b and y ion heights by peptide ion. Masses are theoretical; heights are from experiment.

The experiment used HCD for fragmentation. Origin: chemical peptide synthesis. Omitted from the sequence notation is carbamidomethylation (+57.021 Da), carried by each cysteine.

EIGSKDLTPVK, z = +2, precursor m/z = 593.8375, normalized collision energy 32
147.113;82.3 y1|243.134;19.8 b2|246.181;14.6 y2|300.155;3.1 b3|343.234;100.0 y3|387.187;2.1 b4
400.747;7.3 y7++|422.724;1.0 b8++|444.282;24.0 y4|471.251;4.2 b9++|472.774;69.8 y9++|515.282;2.1 b5
529.316;40.6 y10++|557.366;20.8 y5|630.309;9.4 b6|672.393;30.2 y6|743.393;5.2 b7|800.488;15.6 y7
844.441;20.8 b8|887.520;11.5 y8|941.494;1.0 b9|944.541;84.4 y9|1040.562;7.3 b10|1057.625;1.0 y10

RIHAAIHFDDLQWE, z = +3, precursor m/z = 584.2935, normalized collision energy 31
148.060;28.0 y1|334.140;28.0 y2|400.238;14.0 b7++|407.251;3.0 b3|473.772;9.0 b8++|478.288;2.0 b4
531.286;15.0 b9++|549.326;4.0 b5|588.799;100.0 b10++|645.341;45.0 b11++|662.410;17.0 b6|709.370;72.0 b12++
799.469;9.0 b7|802.410;5.0 b13++|1176.591;2.0 b10|1289.675;2.0 b11

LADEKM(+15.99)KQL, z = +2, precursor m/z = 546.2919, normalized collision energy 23
185.128;21.5 b2|260.160;16.1 y2|300.155;15.1 b3|388.255;4.3 y3|396.718;9.7 y6++|416.715;4.3 b7++
429.198;10.8 b4|454.231;48.4 y7++|480.745;100.0 b8++|489.750;68.8 y8++|535.291;6.5 y4|557.293;6.5 b5
663.386;10.8 y5|704.328;3.2 b6|792.428;12.9 y6|832.423;45.2 b7|907.455;29.0 y7|960.482;3.2 b8
978.492;6.5 y8

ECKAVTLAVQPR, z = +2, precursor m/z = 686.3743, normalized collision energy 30
272.172;13.3 y2|290.081;13.3 b2|400.230;13.3 y3|489.213;20.0 b4|499.299;13.3 y4|541.838;20.0 y10++
588.281;13.3 b5|621.853;13.3 y11++|683.420;26.7 y6|784.468;100.0 y7|883.536;66.7 y8|954.573;73.3 y9
1082.668;20.0 y10

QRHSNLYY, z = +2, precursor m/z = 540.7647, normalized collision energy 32
182.081;45.0 y1|285.167;5.0 b2|312.154;87.0 b5++|345.145;29.0 y2|368.696;100.0 b6++|422.226;4.0 b3
450.228;22.0 b7++|509.258;5.0 b4|572.271;5.0 y4|623.301;33.0 b5|736.385;66.0 b6|899.448;12.0 b7

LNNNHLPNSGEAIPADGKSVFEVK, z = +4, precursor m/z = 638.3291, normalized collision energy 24
147.113;4.5 y1|228.134;9.1 b2|246.181;11.4 y2|353.685;4.5 b6++|392.880;4.5 y11+++|447.258;13.6 y8++
459.233;9.1 b8++|502.749;6.8 b9++|504.772;2.3 y9++|531.260;4.5 b10++|545.286;2.3 y16+++|588.817;100.0 y11++
593.279;9.1 b5|595.781;13.6 b11++|615.651;27.3 y18+++|631.300;20.5 b12++|645.359;20.5 y12++|653.346;2.3 y19+++
680.877;34.1 y13++|687.842;4.5 b13++|706.363;22.7 b6|708.393;6.8 y6|745.398;15.9 y14++|769.045;2.3 b22+++
773.909;22.7 y15++|775.061;18.2 y22+++|813.075;18.2 y23+++|817.425;15.9 y16++|874.447;4.5 y17++|893.509;2.3 y8
917.459;4.5 b8|922.973;6.8 y18++|1176.626;15.9 y11|1261.592;4.5 b12

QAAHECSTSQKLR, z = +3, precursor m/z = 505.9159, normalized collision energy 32
175.119;43.0 y1|288.203;14.0 y2|416.298;55.0 y3|490.253;24.0 y8++|544.357;71.0 y4|554.774;56.0 y9++
623.304;60.0 y10++|631.389;100.0 y5|658.822;57.0 y11++|694.341;14.0 y12++|732.436;24.0 y6|819.468;39.0 y7
979.499;22.0 y8

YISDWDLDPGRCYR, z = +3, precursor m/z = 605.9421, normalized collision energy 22
277.155;13.0 b2|364.187;1.0 b3|404.698;18.0 y6++|518.753;2.0 y8++|576.267;3.0 y9++|669.306;7.0 y10++
726.820;5.0 y11++|770.336;100.0 y12++|808.388;3.0 y6|826.878;5.0 y13++|1008.431;1.0 b8

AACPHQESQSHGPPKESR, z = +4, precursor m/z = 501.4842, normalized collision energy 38
143.081;25.0 b2|175.119;13.0 y1|262.151;49.0 y2|303.112;9.0 b3|308.674;6.0 y5++|357.201;33.0 y6++
385.711;24.0 y7++|391.194;15.0 y3|454.241;18.0 y8++|497.757;10.0 y9++|519.289;8.0 y4|535.257;78.0 y14+++
561.786;3.0 y10++|567.608;26.0 y15+++|605.302;16.0 y11++|616.341;54.0 y5|620.952;5.0 y16+++|644.631;3.0 y17+++
669.823;23.0 y12++|713.394;81.0 y6|733.853;28.0 y13++|770.416;100.0 y7|802.382;27.0 y14++|850.909;18.0 y15++
907.474;16.0 y8|994.506;11.0 y9|1209.597;6.0 y11|1338.640;7.0 y12

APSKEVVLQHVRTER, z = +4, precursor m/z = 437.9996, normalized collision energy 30
169.097;5.0 b2|175.119;7.0 y1|266.484;2.0 y6+++|330.693;4.0 y5++|346.865;7.0 y8+++|379.888;3.0 y9+++
384.224;1.0 b4|399.222;22.0 y6++|463.252;46.0 y7++|498.623;9.0 y12+++|513.267;4.0 b5|519.794;100.0 y8++
527.634;16.0 y13+++|559.985;41.0 y14+++|561.310;2.0 y4|569.328;42.0 y9++|612.335;14.0 b6|618.862;25.0 y10++
683.383;46.0 y11++|711.404;7.0 b7|747.431;9.0 y12++|790.947;14.0 y13++

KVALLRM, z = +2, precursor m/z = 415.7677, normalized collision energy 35
150.058;4.7 y1|228.171;8.2 b2|299.208;2.4 b3|306.159;3.5 y2|341.242;1.2 b6++|419.243;7.1 y3
532.328;11.8 y4|603.365;100.0 y5|702.433;51.8 y6